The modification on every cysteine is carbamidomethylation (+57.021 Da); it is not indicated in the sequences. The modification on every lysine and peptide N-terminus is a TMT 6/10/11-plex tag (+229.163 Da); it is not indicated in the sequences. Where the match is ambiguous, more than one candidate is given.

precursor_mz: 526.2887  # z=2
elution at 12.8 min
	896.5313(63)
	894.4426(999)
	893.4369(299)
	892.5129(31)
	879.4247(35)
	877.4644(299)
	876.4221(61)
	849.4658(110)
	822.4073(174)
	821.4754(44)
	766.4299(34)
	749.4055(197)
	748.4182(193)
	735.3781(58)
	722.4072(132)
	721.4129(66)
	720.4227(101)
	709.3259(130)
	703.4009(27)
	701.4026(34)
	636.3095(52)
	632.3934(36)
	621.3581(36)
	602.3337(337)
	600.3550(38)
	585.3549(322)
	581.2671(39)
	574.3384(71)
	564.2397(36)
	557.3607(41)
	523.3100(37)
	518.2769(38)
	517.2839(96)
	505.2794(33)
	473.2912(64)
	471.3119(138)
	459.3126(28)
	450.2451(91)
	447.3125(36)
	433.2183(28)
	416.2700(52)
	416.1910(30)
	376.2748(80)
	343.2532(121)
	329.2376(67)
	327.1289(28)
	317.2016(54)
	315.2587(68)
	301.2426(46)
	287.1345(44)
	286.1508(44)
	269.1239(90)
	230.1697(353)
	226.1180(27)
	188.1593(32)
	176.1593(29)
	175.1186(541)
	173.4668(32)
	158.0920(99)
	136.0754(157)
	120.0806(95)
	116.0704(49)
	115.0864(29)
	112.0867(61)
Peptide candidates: {"SVGEFQR": 0.99}
Theoretical neutral mass: 1050.5661 Da
Cleavages seen: 6 of 6
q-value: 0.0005
Source protein: Putative heat shock protein (CTHT_0021290, G0S8C8)
Residues: 211-217
Observed mass: 1050.563 Da
Fragment assignments: immonium R-NH3 at 112.0867, immonium F at 120.0806, y1-NH3 at 158.0920, y1 at 175.1186, whole tag at 230.1697, y2-NH3 at 286.1508, b1 at 317.2016, b2 at 416.2700, y3-NH3 at 433.2183, y3 at 450.2451, b3 at 473.2912, precursor-H2O^2 at 517.2839, a4 at 574.3384, b4 at 602.3337, y5 at 636.3095, y6 at 735.3781, b5 at 749.4055, a6 at 849.4658, b6 at 877.4644

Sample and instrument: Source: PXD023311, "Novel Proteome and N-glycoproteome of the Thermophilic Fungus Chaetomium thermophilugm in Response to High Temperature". The analysed material came from Thermochaetoides thermophila. Sample details: strain: CGMCC 3.17990; material: mycelium; medium: CCM medium; time: 3 days growth; temperature: 30, 50 and 55 °C mixed in one TMT set; fraction: 18. Digest: trypsin. The peptide ions were fragmented by HCD; the mass spectrometer was Q Exactive Plus.